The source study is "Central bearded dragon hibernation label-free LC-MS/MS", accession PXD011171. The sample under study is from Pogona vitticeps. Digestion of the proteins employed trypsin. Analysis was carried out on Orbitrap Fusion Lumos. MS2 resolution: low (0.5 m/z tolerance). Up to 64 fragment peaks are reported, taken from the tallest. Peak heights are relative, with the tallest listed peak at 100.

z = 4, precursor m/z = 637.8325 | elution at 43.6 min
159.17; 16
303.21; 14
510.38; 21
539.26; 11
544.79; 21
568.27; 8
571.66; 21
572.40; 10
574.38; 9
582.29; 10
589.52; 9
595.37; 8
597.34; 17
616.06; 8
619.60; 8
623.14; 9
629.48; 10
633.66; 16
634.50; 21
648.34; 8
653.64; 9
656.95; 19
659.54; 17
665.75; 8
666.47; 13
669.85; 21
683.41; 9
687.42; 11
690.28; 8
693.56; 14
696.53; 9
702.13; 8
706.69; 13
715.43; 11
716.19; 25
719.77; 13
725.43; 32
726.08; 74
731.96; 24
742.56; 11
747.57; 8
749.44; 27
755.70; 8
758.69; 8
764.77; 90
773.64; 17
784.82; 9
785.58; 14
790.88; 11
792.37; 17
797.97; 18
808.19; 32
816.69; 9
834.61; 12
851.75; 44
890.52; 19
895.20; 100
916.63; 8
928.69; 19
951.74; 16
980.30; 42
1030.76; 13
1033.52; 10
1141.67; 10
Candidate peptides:
1. SVSGASTGLSSSPLSSPRVTPHPSPR | 0.99
Formula: C107H178N34O38; Mass error: -1.3 ppm; Share of listed intensity explained: 39%; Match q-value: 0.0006; Protein's organism: Pogona vitticeps
Annotated peaks: 159.17 a2; 539.26 y15+++; 568.27 y16+++; 572.40 y10++ or b7-H2O; 633.66 prec-H2O++++; 690.28 y6; 716.19 y13++; 755.70 y14-H2O++; 764.77 y14++; 808.19 y15++; 851.75 y16++; 890.52 y8; 895.20 y17++; 951.74 y18++; 980.30 y19++; 1030.76 y20++